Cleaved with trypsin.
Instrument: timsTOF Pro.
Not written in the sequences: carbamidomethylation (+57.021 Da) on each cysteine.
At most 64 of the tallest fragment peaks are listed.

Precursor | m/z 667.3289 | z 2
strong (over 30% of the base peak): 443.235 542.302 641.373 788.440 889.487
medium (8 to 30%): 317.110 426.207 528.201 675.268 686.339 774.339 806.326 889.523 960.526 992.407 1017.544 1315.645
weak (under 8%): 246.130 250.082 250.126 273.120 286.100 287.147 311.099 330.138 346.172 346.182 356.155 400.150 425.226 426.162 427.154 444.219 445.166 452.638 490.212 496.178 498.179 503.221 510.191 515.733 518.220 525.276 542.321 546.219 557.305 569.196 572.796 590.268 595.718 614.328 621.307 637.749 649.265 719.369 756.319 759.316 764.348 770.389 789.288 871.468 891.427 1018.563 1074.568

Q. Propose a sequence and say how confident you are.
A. GDSGGATFVVPGNR
P(correct): 0.99

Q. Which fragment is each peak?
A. y3 (346.182), y4 (443.235), y5 (542.302), y6 (641.373), y7 (788.440), y8 (889.487), y9 (960.526), y10 (1017.544), y11 (1074.568), b4 (317.110), b6 (445.166), b7 (546.219), b10 (891.427), y4-H2O (425.226), y4-NH3 (426.207), y5-NH3 (525.276), y8-H2O (871.468), y12-NH3^2 (572.796), b6-H2O (427.154), b7-H2O (528.201), b8-H2O (675.268), b9-H2O (774.339), a7 (518.220), int. SGGA (273.120)